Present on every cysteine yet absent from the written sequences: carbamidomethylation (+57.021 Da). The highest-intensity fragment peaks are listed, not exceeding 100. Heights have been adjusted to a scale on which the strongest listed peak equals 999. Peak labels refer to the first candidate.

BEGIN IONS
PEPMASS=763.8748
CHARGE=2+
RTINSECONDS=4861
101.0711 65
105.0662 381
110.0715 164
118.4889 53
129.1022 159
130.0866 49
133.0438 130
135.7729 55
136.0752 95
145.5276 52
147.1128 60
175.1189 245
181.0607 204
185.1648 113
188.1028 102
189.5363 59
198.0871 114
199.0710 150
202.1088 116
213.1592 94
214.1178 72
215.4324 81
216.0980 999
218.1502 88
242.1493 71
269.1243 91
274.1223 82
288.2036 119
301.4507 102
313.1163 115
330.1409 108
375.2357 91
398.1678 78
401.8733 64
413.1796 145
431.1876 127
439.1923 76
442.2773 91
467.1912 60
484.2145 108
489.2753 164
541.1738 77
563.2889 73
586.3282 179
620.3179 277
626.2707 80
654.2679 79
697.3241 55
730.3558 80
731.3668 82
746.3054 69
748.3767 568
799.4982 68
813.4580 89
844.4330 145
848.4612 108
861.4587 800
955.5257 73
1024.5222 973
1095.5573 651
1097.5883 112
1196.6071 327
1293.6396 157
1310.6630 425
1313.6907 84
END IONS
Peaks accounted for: y1 (175.12); y2 (288.20); y3 (375.24); y4 (489.28); y5 (620.32); y6 (748.38); y7 (861.46); y8 (1024.52); y9 (1095.56); y10 (1196.61); y11 (1310.66); y7-17 (844.43); y11-17 (1293.64); b2-18 (199.07); b3-18 (313.12); internal NT-28 (188.10); internal NT-18 (198.09); internal NT (216.10); internal LQ (242.15); Imm-Q (101.07); Imm-Y (136.08)
Sequence: SENTAYLQMNSLR [90%]
Formula: C63H103N19O23S | Calculated monoisotopic mass: 1525.7195 Da | Error: +10.2 ppm | Intensity explained: 60% | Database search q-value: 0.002 | Measured neutral mass: 1525.735 Da | Termini: one end was not made by the enzyme | Residues the ladder does not order: S1-E2

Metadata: The sample was prepared from Sus scrofa domesticus. The protease here was trypsin. Precursors were fragmented using HCD; instrument: Q Exactive HF.